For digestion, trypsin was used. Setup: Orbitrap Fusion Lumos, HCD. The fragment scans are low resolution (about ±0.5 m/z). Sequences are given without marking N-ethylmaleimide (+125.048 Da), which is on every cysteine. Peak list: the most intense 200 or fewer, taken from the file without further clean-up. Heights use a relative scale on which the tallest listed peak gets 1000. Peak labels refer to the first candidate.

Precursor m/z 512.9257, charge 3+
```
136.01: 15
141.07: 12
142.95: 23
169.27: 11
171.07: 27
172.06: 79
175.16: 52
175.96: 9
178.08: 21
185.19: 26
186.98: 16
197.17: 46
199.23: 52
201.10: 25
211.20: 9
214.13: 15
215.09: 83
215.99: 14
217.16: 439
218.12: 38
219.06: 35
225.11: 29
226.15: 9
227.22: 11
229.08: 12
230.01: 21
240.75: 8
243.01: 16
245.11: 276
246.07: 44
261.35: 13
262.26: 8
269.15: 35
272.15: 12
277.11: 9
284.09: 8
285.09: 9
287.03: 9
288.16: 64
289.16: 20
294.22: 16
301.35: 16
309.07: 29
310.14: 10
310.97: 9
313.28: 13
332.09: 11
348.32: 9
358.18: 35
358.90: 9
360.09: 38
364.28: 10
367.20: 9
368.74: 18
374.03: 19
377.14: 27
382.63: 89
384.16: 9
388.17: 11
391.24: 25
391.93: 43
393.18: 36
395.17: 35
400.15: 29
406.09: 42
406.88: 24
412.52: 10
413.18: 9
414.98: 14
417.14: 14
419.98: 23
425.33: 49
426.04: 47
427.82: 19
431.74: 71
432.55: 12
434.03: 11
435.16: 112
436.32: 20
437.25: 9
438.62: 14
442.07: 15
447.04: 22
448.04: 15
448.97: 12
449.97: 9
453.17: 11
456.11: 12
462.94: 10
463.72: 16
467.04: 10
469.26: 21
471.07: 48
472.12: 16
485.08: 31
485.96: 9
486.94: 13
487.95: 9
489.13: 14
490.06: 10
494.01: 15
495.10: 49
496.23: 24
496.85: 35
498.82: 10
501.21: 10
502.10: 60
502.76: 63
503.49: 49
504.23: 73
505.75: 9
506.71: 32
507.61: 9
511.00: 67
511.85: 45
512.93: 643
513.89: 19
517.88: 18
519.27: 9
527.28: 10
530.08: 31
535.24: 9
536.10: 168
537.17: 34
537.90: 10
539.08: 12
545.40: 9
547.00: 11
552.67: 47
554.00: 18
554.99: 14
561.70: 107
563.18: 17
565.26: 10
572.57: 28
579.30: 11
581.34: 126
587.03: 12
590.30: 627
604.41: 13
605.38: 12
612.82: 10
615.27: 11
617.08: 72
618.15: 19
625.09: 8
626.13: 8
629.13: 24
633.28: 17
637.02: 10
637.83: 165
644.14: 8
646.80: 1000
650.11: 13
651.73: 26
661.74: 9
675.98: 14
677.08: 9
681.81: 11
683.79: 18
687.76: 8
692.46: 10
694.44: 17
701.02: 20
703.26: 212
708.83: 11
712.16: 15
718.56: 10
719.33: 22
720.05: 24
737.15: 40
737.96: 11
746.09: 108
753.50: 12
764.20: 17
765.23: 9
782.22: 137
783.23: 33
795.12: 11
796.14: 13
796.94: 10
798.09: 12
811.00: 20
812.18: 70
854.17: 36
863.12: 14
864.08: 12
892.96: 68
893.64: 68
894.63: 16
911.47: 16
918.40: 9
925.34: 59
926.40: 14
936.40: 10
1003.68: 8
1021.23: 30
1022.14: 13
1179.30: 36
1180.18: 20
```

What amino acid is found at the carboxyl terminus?
R, that is, arginine.

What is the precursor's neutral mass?
Subtract 1.00728 from the m/z and multiply the result by 3: 1535.755 Da.

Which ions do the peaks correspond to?
a2	217.16
b2	245.11
y7^2+	447.04
y4	530.08
y9^2+	561.70
y10-H2O^2+	581.34
y10^2+	590.30
y5	617.08
y5 13C	618.15
y11-H2O^2+ or b11-NH3^2+	637.83
y11^2+	646.80
y12^2+	703.26
y6	746.09
y8	1021.23
y8 13C	1022.14
y10	1179.30
y10 13C	1180.18

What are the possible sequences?
  MLIGTQFESHFAR, probability 0.99